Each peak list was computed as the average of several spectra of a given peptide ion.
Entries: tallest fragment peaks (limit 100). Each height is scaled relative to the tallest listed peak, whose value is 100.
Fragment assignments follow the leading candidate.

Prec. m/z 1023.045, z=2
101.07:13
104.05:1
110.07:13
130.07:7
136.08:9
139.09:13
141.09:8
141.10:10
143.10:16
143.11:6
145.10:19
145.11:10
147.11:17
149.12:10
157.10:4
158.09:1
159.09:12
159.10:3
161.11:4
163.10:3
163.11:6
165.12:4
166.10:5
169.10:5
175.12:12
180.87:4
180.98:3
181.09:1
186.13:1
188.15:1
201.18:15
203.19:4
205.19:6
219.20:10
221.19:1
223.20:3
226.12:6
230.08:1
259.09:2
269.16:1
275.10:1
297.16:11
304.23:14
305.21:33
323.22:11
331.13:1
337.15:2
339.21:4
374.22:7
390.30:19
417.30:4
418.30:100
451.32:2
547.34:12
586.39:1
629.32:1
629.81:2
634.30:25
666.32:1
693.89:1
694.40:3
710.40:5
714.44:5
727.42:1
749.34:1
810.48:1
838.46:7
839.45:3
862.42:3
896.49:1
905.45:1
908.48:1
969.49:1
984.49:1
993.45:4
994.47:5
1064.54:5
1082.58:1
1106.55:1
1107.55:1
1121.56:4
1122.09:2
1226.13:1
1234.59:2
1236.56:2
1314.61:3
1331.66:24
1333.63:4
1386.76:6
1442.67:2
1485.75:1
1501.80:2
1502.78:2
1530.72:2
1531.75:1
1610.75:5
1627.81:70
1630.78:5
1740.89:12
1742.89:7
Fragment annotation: Imm-Q = 101.07 | Imm-M = 104.05 | y1-NH3 = 158.09 | y1 = 175.12 | int. PAQ = 297.16 | intact tag = 305.21 | int. PQL = 339.21 | y3 = 374.22 | a1 = 390.30 | b1 = 418.30 | b3 = 586.39 | y5 = 634.30 | y11²⁺ = 666.32 | b4 = 714.44 | y6 = 749.34 | y7 = 862.42 | y8 = 993.45 | y8 13C = 994.47 | y9 = 1106.55 | y9 13C = 1107.55 | y10 = 1234.59 | y11-NH3 = 1314.61 | y11 = 1331.66 | y12-NH3 = 1442.67 | y13 = 1530.72 | y13 13C = 1531.75 | y14-NH3 = 1610.75 | y14 = 1627.81
Leading candidate: [+304.2054]-IPAQPQLMLDMEQAR - 99%
Modifications: an iTRAQ 8-plex tag on the N-terminus
Formula: C81[13C]7H149N24[15N]O26S2
Matched intensity: 49%
Backbone bonds with an ion: 12 of 14
Taxon: Escherichia coli
Order not shown by the fragments: M11-E12, Q13-A14

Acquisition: Sample origin: Escherichia coli. Peptide fragmentation: HCD.